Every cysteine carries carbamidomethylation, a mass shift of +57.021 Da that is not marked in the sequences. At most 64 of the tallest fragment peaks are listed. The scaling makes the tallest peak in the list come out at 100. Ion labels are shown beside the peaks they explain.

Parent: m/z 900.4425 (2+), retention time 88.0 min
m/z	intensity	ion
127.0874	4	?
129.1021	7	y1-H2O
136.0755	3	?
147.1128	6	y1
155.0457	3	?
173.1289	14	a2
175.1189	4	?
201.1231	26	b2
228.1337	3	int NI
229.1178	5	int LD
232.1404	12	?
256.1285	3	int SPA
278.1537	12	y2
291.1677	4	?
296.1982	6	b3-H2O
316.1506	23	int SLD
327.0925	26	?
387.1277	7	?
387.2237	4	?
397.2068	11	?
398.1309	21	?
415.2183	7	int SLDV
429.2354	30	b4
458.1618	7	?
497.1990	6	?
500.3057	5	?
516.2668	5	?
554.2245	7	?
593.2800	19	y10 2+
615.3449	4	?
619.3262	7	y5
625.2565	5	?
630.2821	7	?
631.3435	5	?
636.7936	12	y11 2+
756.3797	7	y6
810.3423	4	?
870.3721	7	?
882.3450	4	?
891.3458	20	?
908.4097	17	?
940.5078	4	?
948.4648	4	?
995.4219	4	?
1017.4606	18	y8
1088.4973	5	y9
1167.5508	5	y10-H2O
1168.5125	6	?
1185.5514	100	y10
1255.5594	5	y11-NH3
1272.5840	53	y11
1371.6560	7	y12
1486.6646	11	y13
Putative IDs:
- LSLDVSPATCHNNIMK [99%]
Modifications: only the fixed ones | Theoretical neutral mass: 1798.8706 Da | Intensity explained: 64% | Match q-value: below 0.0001 | Source protein: von Willebrand factor (Vwf, Q8CIZ8) | Location: 1037-1052 | Protein's organism: Mus musculus | Measured neutral mass: 1798.870 Da | Order not fixed by the main ion series: L1-S2, T9-C10, N12-I14

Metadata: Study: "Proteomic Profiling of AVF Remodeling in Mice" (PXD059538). The material is from Mus musculus. The study examines early vascular remodeling after arteriovenous fistula (AVF) creation in mice. Inferior vena cava tissue was collected at postoperative day 7 from AVF and sham-operated male mice and profiled by proteomics to find differentially expressed proteins and pathways. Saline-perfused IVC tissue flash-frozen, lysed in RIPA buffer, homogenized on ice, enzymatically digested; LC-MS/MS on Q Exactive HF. Recorded for this sample: material: inferior vena cava tissue; time: postoperative day 7. Digestion enzyme: trypsin. The instrument used was Q Exactive HF.